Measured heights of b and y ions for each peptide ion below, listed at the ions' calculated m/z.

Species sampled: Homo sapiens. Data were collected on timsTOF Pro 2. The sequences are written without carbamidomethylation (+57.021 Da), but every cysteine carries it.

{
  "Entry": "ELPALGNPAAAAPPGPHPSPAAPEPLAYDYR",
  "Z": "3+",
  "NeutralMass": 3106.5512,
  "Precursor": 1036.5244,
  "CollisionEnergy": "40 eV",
  "x": [338.182, 411.224, 524.308, 581.329, 616.273, 633.312, 695.372, 792.425, 863.462, 934.499, 957.497, 1005.536, 1016.500, 1052.018, 1076.573, 1087.537, 1123.055, 1123.542, 1158.574, 1173.626, 1207.100, 1264.122, 1265.616, 1292.633, 1327.700, 1349.175, 1362.669],
  "int": [26, 36, 51, 24, 24, 15, 30, 20, 32, 5, 57, 24, 100, 35, 33, 30, 29, 35, 47, 16, 42, 31, 33, 37, 15, 34, 19],
  "annotation": ["y2", "b4", "b5", "b6", "y4", "y11^2+", "b7", "b8", "b9", "b10", "b21^2+", "b11", "y19^2+", "y20^2+", "b12", "y21^2+", "y22^2+", "y9", "y23^2+", "b13", "y24^2+", "y25^2+", "y11", "y26^2+", "b15", "y27^2+", "y12"]
}

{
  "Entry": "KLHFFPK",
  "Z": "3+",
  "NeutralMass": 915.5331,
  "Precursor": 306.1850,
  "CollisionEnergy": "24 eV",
  "x": [244.166, 338.184, 379.245, 391.234, 394.726, 526.314, 538.302, 675.361],
  "int": [86, 77, 67, 96, 100, 22, 64, 75],
  "annotation": ["y2", "y5^2+", "b3", "y3", "y6^2+", "b4", "y4", "y5"]
}

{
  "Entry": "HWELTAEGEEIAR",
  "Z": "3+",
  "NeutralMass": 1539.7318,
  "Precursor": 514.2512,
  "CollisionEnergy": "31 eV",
  "x": [324.146, 359.240, 453.188, 488.283, 566.272, 617.325, 667.320, 674.347, 738.357, 803.389, 874.427, 924.421, 975.474],
  "int": [65, 61, 30, 77, 37, 59, 52, 97, 100, 45, 36, 42, 59],
  "annotation": ["b2", "y3", "b3", "y4", "b4", "y5", "b5", "y6", "b6", "y7", "y8", "b8", "y9"]
}

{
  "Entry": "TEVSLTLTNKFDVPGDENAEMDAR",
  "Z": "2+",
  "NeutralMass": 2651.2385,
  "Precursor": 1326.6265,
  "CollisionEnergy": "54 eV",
  "x": [806.346, 935.389, 1204.490, 1234.668, 1303.558, 1349.695, 1418.585],
  "int": [90, 87, 97, 73, 100, 59, 41],
  "annotation": ["y7", "y8", "y11", "b11", "y12", "b12", "y13"]
}

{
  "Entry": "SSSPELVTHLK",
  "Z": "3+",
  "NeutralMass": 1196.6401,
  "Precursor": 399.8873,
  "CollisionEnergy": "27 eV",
  "x": [260.197, 397.256, 468.779, 488.199, 498.303, 597.372, 710.456, 839.499, 936.551],
  "int": [69, 60, 100, 6, 52, 48, 30, 62, 43],
  "annotation": ["y2", "y3", "y8^2+", "b5", "y4", "y5", "y6", "y7", "y8"]
}

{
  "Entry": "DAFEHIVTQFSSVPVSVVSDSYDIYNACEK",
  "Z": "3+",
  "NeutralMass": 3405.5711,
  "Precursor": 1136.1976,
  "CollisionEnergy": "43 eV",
  "x": [436.186, 507.223, 594.788, 600.241, 621.266, 638.304, 681.820, 713.325, 731.354, 779.880, 782.335, 784.329, 812.394, 829.415, 872.931, 875.385, 897.413, 913.441, 922.465, 971.999, 973.446, 1012.440, 1015.515, 1022.980, 1041.500, 1073.029, 1110.012, 1116.545, 1175.504, 1188.568, 1255.590, 1262.536, 1275.600, 1298.100, 1312.132, 1362.632, 1377.563, 1450.685, 1461.701, 1464.595, 1563.663, 1630.740, 1657.822],
  "int": [67, 57, 45, 39, 82, 70, 41, 32, 76, 53, 5, 61, 46, 96, 41, 51, 66, 99, 23, 45, 100, 44, 67, 38, 40, 5, 88, 67, 39, 36, 26, 42, 42, 34, 30, 48, 21, 61, 56, 23, 25, 36, 14],
  "annotation": ["y3", "y4", "b10^2+", "b5", "y5", "b11^2+", "b12^2+", "b6", "b13^2+", "b14^2+", "y13^2+", "y6", "b7", "b15^2+", "b16^2+", "y15^2+", "y7", "b8", "b17^2+", "b18^2+", "y17^2+", "y8", "b19^2+", "y18^2+", "b9", "b20^2+", "y20^2+", "b21^2+", "y9", "b10", "b23^2+", "y10", "b11", "y23^2+", "b24^2+", "b12", "y11", "b26^2+", "b13", "y12", "y13", "b29^2+", "b15"]
}

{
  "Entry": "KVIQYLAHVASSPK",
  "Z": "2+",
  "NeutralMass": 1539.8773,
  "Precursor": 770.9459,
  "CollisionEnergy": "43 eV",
  "x": [341.255, 469.313, 489.267, 588.335, 632.377, 725.394, 745.461, 796.431, 816.498, 909.515, 953.557, 1052.625, 1072.579, 1123.662, 1200.637, 1210.694, 1313.721],
  "int": [42, 60, 64, 64, 52, 62, 77, 100, 78, 55, 96, 59, 96, 48, 62, 62, 56],
  "annotation": ["b3", "b4", "y5", "y6", "b5", "y7", "b6", "y8", "b7", "y9", "b8", "b9", "y10", "b10", "y11", "b11", "y12"]
}

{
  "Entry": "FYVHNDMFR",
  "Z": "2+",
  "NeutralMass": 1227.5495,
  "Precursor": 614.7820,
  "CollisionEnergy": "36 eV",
  "x": [311.139, 322.187, 410.207, 453.228, 547.266, 568.255, 661.309, 682.298, 776.336, 819.357, 907.377, 918.425, 1081.488],
  "int": [18, 23, 3, 28, 16, 13, 23, 100, 22, 80, 13, 36, 15],
  "annotation": ["b2", "y2", "b3", "y3", "b4", "y4", "b5", "y5", "b6", "y6", "b7", "y7", "y8"]
}

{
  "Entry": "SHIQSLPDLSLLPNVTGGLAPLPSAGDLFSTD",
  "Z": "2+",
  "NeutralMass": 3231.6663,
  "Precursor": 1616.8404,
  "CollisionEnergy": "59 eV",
  "x": [825.362, 878.437, 912.395, 1009.447, 1290.621, 1304.721, 1618.796],
  "int": [12, 100, 54, 87, 55, 78, 42],
  "annotation": ["y8", "b8", "y9", "y10", "y13", "b12", "y17"]
}

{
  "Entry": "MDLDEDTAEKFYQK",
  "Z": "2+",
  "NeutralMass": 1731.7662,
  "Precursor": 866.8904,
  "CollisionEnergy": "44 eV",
  "x": [360.159, 438.235, 475.186, 585.303, 604.228, 713.398, 719.255, 820.303, 842.441, 913.478, 1014.525, 1020.383, 1129.552, 1258.595, 1295.546, 1373.622, 1458.609, 1486.706],
  "int": [56, 100, 73, 70, 57, 39, 32, 91, 63, 62, 91, 55, 41, 52, 36, 46, 23, 34],
  "annotation": ["b3", "y3", "b4", "y4", "b5", "y5", "b6", "b7", "y6", "y7", "y8", "b9", "y9", "y10", "b11", "y11", "b12", "y12"]
}

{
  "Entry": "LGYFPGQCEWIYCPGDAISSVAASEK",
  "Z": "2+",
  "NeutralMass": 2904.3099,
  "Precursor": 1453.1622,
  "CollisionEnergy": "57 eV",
  "x": [334.176, 505.262, 763.377, 778.394, 923.408, 962.515, 1231.616, 1351.614, 1391.647, 1674.708],
  "int": [63, 76, 100, 13, 74, 42, 87, 9, 13, 23],
  "annotation": ["b3", "y5", "b7", "y8", "b8", "y10", "y13", "b11", "y14", "b13"]
}